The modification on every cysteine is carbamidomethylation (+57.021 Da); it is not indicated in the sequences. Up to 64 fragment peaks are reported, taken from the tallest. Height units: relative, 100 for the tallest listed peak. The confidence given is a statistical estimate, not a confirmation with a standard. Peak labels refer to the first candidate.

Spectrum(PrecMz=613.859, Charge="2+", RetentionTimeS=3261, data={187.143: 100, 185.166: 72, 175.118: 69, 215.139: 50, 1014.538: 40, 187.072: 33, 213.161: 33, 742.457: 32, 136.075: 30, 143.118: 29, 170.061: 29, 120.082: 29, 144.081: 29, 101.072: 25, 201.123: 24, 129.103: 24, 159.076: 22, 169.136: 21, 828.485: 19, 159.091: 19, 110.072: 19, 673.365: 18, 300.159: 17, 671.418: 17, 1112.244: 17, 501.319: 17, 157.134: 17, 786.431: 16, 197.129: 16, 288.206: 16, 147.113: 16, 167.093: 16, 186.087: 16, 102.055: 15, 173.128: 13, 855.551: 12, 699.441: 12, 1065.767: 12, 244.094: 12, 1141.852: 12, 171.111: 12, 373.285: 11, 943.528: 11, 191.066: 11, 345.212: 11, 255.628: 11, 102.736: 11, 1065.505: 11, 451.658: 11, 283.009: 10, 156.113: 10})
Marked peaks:
- 102.055: imm(E)
- 175.118: y1
- 185.166: a2
- 213.161: b2
- 288.206: y2
- 699.441: y7
- 828.485: y8
- 943.528: y9
- 1014.538: y10
Possible identities:
- VIADEGLLGALR: firm, 99%
Formula: C54H95N15O17; Theoretical neutral mass: 1225.7030 Da; Matched intensity: 25%; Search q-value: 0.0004

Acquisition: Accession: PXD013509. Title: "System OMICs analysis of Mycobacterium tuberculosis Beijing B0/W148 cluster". Sample organism: Mycobacterium tuberculosis. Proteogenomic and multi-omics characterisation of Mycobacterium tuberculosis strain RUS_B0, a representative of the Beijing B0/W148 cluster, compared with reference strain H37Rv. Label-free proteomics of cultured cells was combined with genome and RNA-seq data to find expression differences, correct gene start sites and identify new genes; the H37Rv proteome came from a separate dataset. Conditions of this sample: material: cells; medium: Middlebrook 7H9 with OADC; extract: whole-cell lysate, in-gel trypsin digest. The proteins had been digested by trypsin. Instrument of acquisition: Q Exactive.